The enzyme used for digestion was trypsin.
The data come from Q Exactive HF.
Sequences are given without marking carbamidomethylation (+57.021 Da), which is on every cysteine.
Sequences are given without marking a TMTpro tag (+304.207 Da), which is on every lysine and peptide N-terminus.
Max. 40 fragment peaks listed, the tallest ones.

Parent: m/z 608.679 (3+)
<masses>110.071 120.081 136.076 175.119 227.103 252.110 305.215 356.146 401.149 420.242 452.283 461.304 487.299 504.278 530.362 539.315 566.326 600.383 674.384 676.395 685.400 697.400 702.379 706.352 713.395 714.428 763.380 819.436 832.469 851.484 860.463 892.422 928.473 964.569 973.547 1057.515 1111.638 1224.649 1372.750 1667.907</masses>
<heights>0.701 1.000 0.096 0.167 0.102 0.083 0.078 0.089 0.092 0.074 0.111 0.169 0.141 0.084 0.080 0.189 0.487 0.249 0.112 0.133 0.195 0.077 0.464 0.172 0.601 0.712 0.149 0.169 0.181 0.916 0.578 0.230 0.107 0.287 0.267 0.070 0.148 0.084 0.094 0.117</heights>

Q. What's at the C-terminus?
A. R = arginine.

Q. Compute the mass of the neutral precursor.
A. Subtract 1.00728 from the m/z and multiply the result by 3: 1823.015 Da.

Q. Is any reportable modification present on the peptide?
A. No.

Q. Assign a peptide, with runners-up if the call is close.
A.
#1 FNFFIHNLAQLR (99%)

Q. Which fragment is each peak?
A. 175.119 = y1, 487.299 = y4, 600.383 = y5, 714.428 = y6, 851.484 = y7, 964.569 = y8, 1111.638 = y9, 420.242 = y10^3+, 1372.750 = y11, 452.283 = b1, 566.326 = b2, 713.395 = b3, 860.463 = b4, 973.547 = b5, 1224.649 = b7, 697.400 = y6-NH3, 685.400 = a3, 832.469 = a4, 252.110 = internal HN, 110.071 = immonium H, 120.081 = immonium F, 305.215 = intact tag